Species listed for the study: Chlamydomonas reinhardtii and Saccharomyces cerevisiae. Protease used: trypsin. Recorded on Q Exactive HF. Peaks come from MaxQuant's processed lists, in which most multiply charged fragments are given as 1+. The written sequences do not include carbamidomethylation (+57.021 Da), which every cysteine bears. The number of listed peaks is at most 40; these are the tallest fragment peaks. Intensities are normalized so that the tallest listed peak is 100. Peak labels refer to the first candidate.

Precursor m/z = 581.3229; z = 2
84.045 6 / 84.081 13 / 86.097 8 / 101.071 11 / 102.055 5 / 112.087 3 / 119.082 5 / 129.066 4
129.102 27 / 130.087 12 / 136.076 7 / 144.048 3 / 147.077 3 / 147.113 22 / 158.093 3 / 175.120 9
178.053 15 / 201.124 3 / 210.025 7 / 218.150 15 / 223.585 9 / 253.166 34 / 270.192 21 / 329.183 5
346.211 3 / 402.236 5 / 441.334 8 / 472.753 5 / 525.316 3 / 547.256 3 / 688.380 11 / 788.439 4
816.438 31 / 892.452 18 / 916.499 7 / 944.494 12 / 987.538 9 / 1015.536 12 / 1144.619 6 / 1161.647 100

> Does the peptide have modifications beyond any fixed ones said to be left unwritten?
None.

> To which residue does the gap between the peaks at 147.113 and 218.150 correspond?
Subtraction gives 71.037, which matches the residue mass of alanine (A) (71.037).

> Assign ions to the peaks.
147.113 → y1+
218.150 → y2+
346.211 → y3+
892.452 → y8+
270.192 → b2+
525.316 → b5+
688.380 → b6+
816.438 → b7+
944.494 → b8+
472.753 → b8++
1015.536 → b9+
129.102 → y1-H2O+
130.087 → y1-NH3+
201.124 → y2-NH3+
329.183 → y3-NH3+
253.166 → b2-NH3+
788.439 → a7+
916.499 → a8+
987.538 → a9+
1161.647 → precursor+
547.256 → int PGTYQ
84.045 → imm Q-NH3
84.081 → imm K-NH3
86.097 → imm L/I
101.071 → imm Q
112.087 → imm R-NH3
136.076 → imm Y

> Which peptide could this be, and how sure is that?
LRPGTYQQAK (very strong)

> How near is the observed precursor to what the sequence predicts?
The m/z should be 581.3224 in theory, so the error is +0.9 ppm.